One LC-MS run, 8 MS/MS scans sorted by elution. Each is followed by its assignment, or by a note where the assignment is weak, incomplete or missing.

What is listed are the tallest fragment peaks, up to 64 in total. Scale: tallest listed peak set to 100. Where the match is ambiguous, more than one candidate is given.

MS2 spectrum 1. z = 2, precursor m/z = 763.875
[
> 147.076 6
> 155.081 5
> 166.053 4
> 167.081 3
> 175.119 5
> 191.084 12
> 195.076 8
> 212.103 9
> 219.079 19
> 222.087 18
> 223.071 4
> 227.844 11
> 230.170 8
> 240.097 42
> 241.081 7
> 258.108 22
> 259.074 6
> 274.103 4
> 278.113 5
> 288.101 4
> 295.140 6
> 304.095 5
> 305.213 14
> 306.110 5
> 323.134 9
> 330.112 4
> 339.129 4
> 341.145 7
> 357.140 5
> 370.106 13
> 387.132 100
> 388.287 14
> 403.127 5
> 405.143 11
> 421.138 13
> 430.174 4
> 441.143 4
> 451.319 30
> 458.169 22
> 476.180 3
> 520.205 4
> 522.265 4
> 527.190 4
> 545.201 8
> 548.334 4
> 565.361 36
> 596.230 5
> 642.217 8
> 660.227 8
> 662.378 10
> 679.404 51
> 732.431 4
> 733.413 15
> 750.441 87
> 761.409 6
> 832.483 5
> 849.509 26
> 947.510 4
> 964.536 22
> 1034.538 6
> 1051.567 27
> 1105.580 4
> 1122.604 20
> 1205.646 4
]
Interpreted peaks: 451.319 = y1, 565.361 = y2, 679.404 = y3, 750.441 = y4, 849.509 = y5, 964.536 = y6, 1051.567 = y7, 1122.604 = y8, 258.108 = b2, 405.143 = b3, 476.180 = b4, 548.334 = y2-NH3, 662.378 = y3-NH3, 732.431 = y4-H2O, 733.413 = y4-NH3, 832.483 = y5-NH3, 947.510 = y6-NH3, 1034.538 = y7-NH3, 1105.580 = y8-NH3, 1205.646 = y9-CH4SO, 240.097 = b2-H2O, 241.081 = b2-NH3, 341.145 = b3-CH4SO, 387.132 = b3-H2O, 458.169 = b4-H2O, 545.201 = b5-H2O, 660.227 = b6-H2O, 191.084 = int(M(ox)A-CO), 219.079 = int(M(ox)A), 274.103 = int(ASD), 288.101 = int(M(ox)AS-H2O), 306.110 = int(M(ox)AS), 421.138 = int(M(ox)ASD), 305.213 = whole tag
ID: EQM(ox)ASDVANNK(tmtpro) (99%)
Intensity explained: 77%
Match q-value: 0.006
Observed mass: 1525.735 Da
Residues whose order the peaks leave open: E1-Q2

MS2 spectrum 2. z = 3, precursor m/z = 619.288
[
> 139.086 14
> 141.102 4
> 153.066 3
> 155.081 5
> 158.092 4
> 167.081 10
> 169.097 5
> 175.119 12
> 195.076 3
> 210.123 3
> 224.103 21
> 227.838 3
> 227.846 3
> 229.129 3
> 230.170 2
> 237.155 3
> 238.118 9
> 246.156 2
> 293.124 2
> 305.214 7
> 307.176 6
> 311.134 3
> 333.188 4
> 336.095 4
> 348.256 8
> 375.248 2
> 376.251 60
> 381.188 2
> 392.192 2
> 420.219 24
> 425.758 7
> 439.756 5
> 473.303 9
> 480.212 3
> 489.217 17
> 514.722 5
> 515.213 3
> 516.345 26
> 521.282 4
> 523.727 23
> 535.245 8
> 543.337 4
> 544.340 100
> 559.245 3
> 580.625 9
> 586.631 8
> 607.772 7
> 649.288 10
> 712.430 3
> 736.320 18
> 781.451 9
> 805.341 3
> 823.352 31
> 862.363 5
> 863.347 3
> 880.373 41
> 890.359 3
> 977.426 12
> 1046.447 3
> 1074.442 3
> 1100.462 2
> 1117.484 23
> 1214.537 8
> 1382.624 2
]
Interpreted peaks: 175.119 = y1, 246.156 = y2, 333.188 = y3, 420.219 = y4, 535.245 = y5, 649.288 = y6, 736.320 = y7, 823.352 = y8, 880.373 = y9, 977.426 = y10, 489.217 = y10++, 376.251 = b1, 473.303 = b2, 544.340 = b3, 712.430 = b5, 158.092 = y1-NH3, 229.129 = y2-NH3, 805.341 = y8-H2O, 862.363 = y9-H2O, 863.347 = y9-NH3, 480.212 = y10-H2O++, 1046.447 = y11-H3PO4, 523.727 = y11-H3PO4++, 1117.484 = y12-H3PO4, 559.245 = y12-H3PO4++, 1214.537 = y13-H3PO4, 607.772 = y13-H3PO4++, 1382.624 = y15-H3PO4, 781.451 = b6-H3PO4, 348.256 = a1, 516.345 = a3, 586.631 = precursor-H3PO4+++, 141.102 = int(PA-CO), 155.081 = int(PG), 169.097 = int(PA), 336.095 = int(PAS(ph)), 305.214 = whole tag
ID: (tmtpro)-APAPAS(ph)PGSSNDSSAR (99%)
Intensity explained: 79%
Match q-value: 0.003
Observed mass: 1854.842 Da
Residues whose order the peaks leave open: P4-A5

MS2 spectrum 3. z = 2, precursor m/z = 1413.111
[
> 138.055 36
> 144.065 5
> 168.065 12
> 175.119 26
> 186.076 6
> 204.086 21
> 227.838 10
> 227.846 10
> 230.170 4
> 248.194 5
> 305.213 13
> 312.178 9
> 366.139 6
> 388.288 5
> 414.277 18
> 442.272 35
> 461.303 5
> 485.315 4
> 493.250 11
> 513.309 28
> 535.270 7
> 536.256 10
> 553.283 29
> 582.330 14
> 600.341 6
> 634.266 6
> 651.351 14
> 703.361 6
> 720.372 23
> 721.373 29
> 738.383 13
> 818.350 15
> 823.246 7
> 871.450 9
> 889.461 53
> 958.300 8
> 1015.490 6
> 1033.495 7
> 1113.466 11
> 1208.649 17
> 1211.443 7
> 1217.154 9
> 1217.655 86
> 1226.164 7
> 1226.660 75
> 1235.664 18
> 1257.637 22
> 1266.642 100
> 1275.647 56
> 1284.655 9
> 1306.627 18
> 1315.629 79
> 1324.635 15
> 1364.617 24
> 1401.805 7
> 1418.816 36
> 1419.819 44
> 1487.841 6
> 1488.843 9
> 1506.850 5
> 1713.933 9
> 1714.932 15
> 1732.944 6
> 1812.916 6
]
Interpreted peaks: 175.119 = y1, 312.178 = y2, 553.283 = y5, 721.373 = y7, 889.461 = y9, 1418.816 = y11, 442.272 = b1, 513.309 = b2, 535.270 = y5-H2O, 536.256 = y5-NH3, 703.361 = y7-H2O, 871.450 = y9-H2O, 1487.841 = y12-H3PO4, 1713.933 = y14-H3PO4, 582.330 = b3-H3PO4, 414.277 = a1, 485.315 = a2, 305.213 = whole tag, 1419.819 = y11 13C, 1488.843 = y12-H3PO4 13C, 1714.932 = y14-H3PO4 13C
ID: (tmtpro)-HAS(ph)S(ph)S(ph)PES(ph)PK(tmtpro)PAPAPGSHR (95%)
Intensity explained: 33%
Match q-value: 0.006
Observed mass: 2824.207 Da
Residues whose order the peaks leave open: S3-S8, P9-K10, P11-A12, P13-A14, P15-S17

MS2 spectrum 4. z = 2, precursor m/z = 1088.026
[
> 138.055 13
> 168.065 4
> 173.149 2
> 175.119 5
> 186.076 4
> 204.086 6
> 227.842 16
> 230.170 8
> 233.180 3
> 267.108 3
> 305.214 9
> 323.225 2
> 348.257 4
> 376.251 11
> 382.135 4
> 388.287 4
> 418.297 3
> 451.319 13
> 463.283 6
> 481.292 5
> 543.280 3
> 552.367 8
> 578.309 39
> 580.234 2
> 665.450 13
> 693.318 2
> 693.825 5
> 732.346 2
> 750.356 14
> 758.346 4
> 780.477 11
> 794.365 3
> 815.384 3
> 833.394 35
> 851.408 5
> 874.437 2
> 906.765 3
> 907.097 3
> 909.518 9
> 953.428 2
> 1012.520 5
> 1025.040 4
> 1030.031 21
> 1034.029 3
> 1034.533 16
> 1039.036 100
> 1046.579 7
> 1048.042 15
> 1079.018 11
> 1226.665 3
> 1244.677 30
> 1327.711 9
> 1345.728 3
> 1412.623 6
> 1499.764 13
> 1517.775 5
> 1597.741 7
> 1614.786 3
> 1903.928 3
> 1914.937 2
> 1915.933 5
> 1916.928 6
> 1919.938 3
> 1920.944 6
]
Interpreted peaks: 451.319 = y1, 552.367 = y2, 665.450 = y3, 780.477 = y4, 909.518 = y5, 1046.579 = y6, 1244.677 = y8, 1597.741 = y11, 376.251 = b1, 463.283 = b2, 578.309 = b3, 750.356 = b5, 1226.665 = y8-H2O, 1327.711 = y9-H3PO4, 1499.764 = y11-H3PO4, 1614.786 = y12-H3PO4, 851.408 = y13-H3PO4++, 732.346 = b5-H2O, 833.394 = b6-H3PO4, 1412.623 = b11-H3PO4, 348.257 = a1, 1039.036 = precursor-H3PO4++, 1079.018 = precursor-H2O++, 267.108 = int(HE), 382.135 = int(HED), 580.234 = int(PTHED), 693.318 = int(PTHEDL), 305.214 = whole tag
ID: (tmtpro)-ASN(deam)GDT(ph)PTHEDLTK(tmtpro) (90%)
Intensity explained: 65%
Observed mass: 2174.037 Da
Residues whose order the peaks leave open: G4-D5, P7-T8

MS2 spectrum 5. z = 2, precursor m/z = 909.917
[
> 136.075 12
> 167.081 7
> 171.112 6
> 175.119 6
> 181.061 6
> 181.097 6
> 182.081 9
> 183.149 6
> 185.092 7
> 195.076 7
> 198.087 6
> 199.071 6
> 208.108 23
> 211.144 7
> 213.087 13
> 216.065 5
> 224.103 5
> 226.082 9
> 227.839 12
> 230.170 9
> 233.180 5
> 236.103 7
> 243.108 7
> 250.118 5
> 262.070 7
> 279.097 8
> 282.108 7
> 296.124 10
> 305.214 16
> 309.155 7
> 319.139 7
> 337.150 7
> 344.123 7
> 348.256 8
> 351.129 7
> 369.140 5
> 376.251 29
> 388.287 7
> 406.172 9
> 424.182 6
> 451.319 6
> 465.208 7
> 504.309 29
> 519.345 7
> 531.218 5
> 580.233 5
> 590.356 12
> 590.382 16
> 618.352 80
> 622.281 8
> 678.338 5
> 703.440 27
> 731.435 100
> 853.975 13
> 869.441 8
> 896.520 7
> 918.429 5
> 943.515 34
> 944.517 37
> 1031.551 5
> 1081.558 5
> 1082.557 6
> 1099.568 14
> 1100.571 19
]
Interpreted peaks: 182.081 = y1, 296.124 = y2, 424.182 = y3, 622.281 = y5, 376.251 = b1, 504.309 = b2, 618.352 = b3, 731.435 = b4, 943.515 = b6, 279.097 = y2-NH3, 406.172 = y3-H2O, 1099.568 = b8-H3PO4, 348.256 = a1, 590.356 = a3, 703.440 = a4, 183.149 = int(LP-CO), 185.092 = int(PD-CO), 211.144 = int(LP), 213.087 = int(PD), 243.108 = int(QN), 136.075 = Imm-Y, 305.214 = whole tag, 944.517 = b6 13C, 1100.571 = b8-H3PO4 13C
ID: (tmtpro)-AQNLPDSS(ph)PTQNY (80%); else (tmtpro)-AQNLPDS(ph)SPTQNY (20%)
Observed mass: 1817.819 Da

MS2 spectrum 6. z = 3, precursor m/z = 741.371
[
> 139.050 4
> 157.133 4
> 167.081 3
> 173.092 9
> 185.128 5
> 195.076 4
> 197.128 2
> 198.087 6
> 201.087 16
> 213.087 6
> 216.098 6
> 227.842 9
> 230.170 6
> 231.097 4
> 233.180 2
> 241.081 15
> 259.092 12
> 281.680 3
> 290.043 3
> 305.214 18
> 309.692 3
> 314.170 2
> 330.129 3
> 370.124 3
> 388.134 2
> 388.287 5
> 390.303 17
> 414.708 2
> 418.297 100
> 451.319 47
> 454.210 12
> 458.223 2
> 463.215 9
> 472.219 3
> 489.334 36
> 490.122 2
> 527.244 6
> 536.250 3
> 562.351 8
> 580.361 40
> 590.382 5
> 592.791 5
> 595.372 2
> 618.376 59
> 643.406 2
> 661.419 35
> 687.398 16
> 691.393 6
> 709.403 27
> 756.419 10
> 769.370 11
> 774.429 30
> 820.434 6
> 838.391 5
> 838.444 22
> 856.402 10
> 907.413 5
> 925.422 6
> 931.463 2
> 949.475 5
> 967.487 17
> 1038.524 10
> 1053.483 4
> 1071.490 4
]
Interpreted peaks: 451.319 = y1, 580.361 = y2, 709.403 = y3, 838.444 = y4, 967.487 = y5, 1038.524 = y6, 418.297 = b1, 489.334 = b2, 618.376 = b3, 769.370 = b4, 856.402 = b5, 1071.490 = b7, 562.351 = y2-H2O, 281.680 = y2-H2O++, 691.393 = y3-H2O, 820.434 = y4-H2O, 949.475 = y5-H2O, 838.391 = b5-H2O, 925.422 = b6-H2O, 1053.483 = b7-H2O, 390.303 = a1, 590.382 = a3, 157.133 = int(LA-CO), 173.092 = int(AE-CO), 185.128 = int(LA), 198.087 = int(SQ-H2O), 201.087 = int(AE), 216.098 = int(SQ), 231.097 = int(EE-CO), 241.081 = int(EE-H2O), 259.092 = int(EE), 314.170 = int(LAE), 330.129 = int(AEE), 370.124 = int(EEE-H2O), 388.134 = int(EEE), 305.214 = whole tag
ID: (tmtpro)-IAEC(triox)SSQLAEEEEK(tmtpro) (90%)
Intensity explained: 74%
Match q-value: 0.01
Observed mass: 2221.091 Da
Residues whose order the peaks leave open: S6-Q7

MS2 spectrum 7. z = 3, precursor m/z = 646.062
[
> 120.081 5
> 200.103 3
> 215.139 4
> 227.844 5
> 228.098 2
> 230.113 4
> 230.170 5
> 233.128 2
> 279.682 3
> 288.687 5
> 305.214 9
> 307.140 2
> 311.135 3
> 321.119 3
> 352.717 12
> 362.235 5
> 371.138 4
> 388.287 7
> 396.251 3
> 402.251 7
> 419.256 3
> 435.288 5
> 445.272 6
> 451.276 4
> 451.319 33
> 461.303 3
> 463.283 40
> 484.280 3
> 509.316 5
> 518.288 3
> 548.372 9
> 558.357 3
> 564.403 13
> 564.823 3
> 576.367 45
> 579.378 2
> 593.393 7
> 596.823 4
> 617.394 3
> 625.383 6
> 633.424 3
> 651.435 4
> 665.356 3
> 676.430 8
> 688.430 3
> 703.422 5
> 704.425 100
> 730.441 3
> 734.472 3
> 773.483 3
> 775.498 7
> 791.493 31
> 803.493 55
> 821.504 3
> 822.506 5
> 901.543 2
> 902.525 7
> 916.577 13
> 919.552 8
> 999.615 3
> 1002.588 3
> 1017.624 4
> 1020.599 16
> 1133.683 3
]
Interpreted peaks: 451.319 = y1, 564.403 = y2, 651.435 = y3, 734.472 = y4, 791.493 = y5, 396.251 = y5++, 919.552 = y6, 1020.599 = y7, 1133.683 = y8, 362.235 = b1, 463.283 = b2, 576.367 = b3, 704.425 = b4, 803.493 = b5, 916.577 = b6, 1017.624 = b7, 633.424 = y3-H2O, 773.483 = y5-H2O, 901.543 = y6-H2O, 902.525 = y6-NH3, 451.276 = y6-H2O++, 1002.588 = y7-H2O, 445.272 = b2-H2O, 558.357 = b3-H2O, 999.615 = b7-H2O, 435.288 = a2, 548.372 = a3, 676.430 = a4, 775.498 = a5, 215.139 = int(TI), 228.098 = int(GT(-h2o)S), 230.113 = int(TQ), 305.214 = whole tag
ID: (tmtpro)-GTIQVITQGT(-h2o)SLK(tmtpro) (75%); else (tmtpro)-GTIQVITQGTS(-h2o)LK(tmtpro) (10%)
Observed mass: 1935.164 Da

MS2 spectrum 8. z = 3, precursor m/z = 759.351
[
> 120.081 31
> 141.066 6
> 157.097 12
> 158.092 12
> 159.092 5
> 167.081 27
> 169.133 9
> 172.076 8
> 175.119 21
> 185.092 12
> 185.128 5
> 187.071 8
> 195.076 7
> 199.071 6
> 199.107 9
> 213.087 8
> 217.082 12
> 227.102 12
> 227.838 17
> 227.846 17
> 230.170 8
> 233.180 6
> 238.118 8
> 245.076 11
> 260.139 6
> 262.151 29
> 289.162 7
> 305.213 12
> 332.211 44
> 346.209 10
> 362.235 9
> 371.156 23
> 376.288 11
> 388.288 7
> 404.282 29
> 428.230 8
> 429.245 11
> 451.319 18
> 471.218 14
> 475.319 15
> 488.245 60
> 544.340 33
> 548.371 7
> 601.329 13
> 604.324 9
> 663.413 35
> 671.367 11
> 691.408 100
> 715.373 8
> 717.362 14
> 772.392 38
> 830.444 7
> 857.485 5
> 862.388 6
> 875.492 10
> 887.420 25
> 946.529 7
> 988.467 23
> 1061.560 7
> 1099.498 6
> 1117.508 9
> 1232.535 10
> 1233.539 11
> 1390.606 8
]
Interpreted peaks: 175.119 = y1, 262.151 = y2, 488.245 = y4, 601.329 = y5, 715.373 = y6, 772.392 = y7, 887.420 = y8, 988.467 = y9, 1117.508 = y10, 1232.535 = y11, 1390.606 = y13, 404.282 = b1, 475.319 = b2, 158.092 = y1-NH3, 471.218 = y4-NH3, 1099.498 = y10-H2O, 544.340 = b3-H3PO4, 691.408 = b4-H3PO4, 875.492 = b6-H3PO4, 946.529 = b7-H3PO4, 1061.560 = b8-H3PO4, 376.288 = a1, 157.097 = int(PS-CO), 167.081 = int(PS-H2O), 185.092 = int(PS), 187.071 = int(AD), 199.071 = int(TD-H2O), 199.107 = int(PE-CO), 217.082 = int(TD), 227.102 = int(PE), 245.076 = int(DE), 371.156 = int(PSAD), 120.081 = Imm-F, 305.213 = whole tag, 1233.539 = y11 13C
ID: (tmtpro)-VAS(ph)FPSADETDGNLPESR (99%)
Intensity explained: 68%
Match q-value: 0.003
Observed mass: 2275.031 Da
Residues whose order the peaks leave open: S3-P5, S6-A7, P15-E16

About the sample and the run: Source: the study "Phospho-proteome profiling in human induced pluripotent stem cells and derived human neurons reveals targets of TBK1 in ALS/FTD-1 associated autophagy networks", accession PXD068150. The sample comes from Homo sapiens. Sample details: method: TMTpro 18-plex, Orbitrap HCD MS2. The peptides come from proteins digested with trypsin. Acquired with HCD fragmentation.